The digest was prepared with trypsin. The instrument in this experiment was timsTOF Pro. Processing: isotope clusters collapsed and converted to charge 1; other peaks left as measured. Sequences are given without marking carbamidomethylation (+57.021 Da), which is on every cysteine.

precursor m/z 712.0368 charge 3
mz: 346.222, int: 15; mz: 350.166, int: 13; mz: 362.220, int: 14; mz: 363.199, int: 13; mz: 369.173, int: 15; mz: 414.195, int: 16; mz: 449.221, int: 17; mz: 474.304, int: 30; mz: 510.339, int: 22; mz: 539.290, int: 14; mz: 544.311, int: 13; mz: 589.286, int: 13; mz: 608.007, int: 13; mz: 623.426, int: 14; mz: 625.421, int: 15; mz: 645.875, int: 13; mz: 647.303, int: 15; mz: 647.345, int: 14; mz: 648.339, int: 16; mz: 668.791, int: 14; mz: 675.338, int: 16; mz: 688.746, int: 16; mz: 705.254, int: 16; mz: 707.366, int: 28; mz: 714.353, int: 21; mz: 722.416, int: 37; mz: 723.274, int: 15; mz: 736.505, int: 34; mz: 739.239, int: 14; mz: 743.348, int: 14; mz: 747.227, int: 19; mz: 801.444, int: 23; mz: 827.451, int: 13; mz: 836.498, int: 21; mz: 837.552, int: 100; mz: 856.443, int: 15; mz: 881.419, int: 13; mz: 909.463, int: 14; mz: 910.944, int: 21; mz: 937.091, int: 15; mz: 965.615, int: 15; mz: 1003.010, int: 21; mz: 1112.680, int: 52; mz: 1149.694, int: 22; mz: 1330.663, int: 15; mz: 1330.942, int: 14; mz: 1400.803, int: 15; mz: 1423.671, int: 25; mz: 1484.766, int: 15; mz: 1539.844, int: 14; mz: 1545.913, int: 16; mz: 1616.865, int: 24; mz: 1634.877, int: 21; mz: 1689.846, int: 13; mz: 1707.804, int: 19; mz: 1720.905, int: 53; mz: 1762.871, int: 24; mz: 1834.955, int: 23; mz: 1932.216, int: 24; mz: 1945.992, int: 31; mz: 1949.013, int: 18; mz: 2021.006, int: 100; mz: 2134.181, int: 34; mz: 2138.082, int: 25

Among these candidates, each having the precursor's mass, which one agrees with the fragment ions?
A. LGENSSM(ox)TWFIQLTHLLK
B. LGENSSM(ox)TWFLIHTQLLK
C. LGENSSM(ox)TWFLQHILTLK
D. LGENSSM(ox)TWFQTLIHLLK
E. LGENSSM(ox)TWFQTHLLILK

Candidate D: LGENSSM(ox)TWFQTLIHLLK. b and y ions matched to peaks: 8 for A, 7 for B, 6 for C, 11 for D and 9 for E.

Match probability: 0.99
Matched peaks: 510.339 -> y_4, 623.426 -> y_5, 736.505 -> y_6, 837.552 -> y_7, 965.615 -> y_8, 1112.680 -> y_9, 1720.905 -> y_14, 1834.955 -> y_15, 2021.006 -> y_17, 414.195 -> b_4, 881.419 -> b_15^2, 474.304 -> y_8-18^2, 1616.865 -> y_13-17, 909.463 -> y_15-17^2, 1945.992 -> y_16-18